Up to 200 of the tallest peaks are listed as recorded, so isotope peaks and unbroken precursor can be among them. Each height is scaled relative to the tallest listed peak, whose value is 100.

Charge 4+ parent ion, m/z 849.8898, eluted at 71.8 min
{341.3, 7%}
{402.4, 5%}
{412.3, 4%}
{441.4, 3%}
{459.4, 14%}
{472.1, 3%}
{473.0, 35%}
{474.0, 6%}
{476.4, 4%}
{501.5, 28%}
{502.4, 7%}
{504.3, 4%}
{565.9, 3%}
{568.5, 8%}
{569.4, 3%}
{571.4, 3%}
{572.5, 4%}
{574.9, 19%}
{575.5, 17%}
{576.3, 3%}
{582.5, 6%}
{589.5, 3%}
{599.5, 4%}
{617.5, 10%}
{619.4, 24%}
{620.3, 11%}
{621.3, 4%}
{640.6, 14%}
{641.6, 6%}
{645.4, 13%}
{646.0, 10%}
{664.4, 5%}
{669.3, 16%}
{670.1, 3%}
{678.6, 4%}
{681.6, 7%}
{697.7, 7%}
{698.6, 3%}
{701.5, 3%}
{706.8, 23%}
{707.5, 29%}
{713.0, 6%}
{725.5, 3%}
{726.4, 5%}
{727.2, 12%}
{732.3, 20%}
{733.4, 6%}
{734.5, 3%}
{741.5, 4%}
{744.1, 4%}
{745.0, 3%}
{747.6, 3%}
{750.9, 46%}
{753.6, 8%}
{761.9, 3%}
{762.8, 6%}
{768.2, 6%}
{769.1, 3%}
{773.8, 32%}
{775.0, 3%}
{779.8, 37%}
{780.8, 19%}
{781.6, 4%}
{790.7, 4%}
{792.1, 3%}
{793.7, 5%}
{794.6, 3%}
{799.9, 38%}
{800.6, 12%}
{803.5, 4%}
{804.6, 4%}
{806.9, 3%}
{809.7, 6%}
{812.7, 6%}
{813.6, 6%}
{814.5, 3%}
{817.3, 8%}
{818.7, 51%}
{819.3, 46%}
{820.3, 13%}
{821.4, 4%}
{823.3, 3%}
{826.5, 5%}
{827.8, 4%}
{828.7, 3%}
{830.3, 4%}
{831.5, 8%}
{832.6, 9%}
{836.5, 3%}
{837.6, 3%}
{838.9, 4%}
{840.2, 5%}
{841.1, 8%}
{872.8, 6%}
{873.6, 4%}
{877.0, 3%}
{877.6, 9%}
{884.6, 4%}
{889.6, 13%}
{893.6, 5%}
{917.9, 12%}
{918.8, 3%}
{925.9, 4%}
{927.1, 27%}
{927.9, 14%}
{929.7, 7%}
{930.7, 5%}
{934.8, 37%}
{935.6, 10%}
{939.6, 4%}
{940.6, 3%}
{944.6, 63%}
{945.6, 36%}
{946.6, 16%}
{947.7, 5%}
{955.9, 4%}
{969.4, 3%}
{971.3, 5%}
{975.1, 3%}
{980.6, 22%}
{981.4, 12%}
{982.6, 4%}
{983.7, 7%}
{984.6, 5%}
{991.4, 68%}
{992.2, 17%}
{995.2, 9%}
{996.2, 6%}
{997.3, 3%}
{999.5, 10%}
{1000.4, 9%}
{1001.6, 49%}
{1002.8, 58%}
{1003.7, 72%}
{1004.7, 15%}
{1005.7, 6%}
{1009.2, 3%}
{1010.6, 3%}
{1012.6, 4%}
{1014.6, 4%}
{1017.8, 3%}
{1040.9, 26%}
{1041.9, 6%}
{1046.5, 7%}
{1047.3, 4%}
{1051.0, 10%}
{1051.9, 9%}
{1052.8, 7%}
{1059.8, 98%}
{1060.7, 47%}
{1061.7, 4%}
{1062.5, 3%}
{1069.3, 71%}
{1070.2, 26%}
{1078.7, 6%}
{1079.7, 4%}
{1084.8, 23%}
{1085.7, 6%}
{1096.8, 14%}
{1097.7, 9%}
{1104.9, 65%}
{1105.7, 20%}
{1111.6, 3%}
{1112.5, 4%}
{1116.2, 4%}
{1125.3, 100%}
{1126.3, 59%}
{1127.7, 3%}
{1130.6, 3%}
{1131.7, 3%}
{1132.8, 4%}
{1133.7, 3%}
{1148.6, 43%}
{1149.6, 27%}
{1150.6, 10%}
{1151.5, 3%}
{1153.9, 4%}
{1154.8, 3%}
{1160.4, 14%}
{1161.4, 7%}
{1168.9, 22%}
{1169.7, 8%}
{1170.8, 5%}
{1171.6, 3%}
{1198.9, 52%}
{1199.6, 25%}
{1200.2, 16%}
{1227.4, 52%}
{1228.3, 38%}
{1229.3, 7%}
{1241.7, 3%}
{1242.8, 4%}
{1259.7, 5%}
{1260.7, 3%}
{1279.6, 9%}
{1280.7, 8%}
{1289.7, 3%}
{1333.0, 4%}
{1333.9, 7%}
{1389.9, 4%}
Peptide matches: {"LFPGGLDQKDMHGDSEYNIMFGPDIC(+57.02)GPGTK": 0.99}
Modified residues: carbamidomethylation on C26; Calculated monoisotopic mass: 3395.5261 Da; Precursor error: +1.2 ppm; Matched intensity: 33%; Backbone bonds with an ion: 8 of 30; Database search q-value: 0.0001; Source protein: Calreticulin (Calr, P18418); Protein positions: 112-142; Organism: Rattus norvegicus; Measured neutral mass: 3395.530 Da
Assignments:
y5: 459.4
y9^2: 473.0
y10^2: 501.5
y11^2: 574.9
y6: 619.4
y6+i: 620.3
y12^2: 640.6
b18^3: 669.3
y7: 732.3
y7+i: 733.4
b22^3: 818.7
b25^3: 927.1
y9: 944.6
y9+i: 945.6
y10: 1001.6
b18^2: 1002.8
b19^2: 1059.8
b20^2: 1125.3
y11: 1148.6
y11+i: 1149.6
b21^2: 1198.9
b22^2: 1227.4
y12: 1279.6
y12+i: 1280.7

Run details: The sample under study is from Rattus norvegicus. Neonatal rat cardiomyocytes were transfected with pre-miR-132 or a negative control miRNA to study how miR-132 overexpression changes the membrane proteome. The proteomic data support a larger study of antimiR-132 as a heart failure therapy. Experimental condition: material: neonatal rat cardiomyocytes, membrane protein fraction. Protease: trypsin. Instrument for these spectra: Orbitrap Fusion Lumos. Low-resolution MS/MS; allow 0.5 m/z on fragment masses.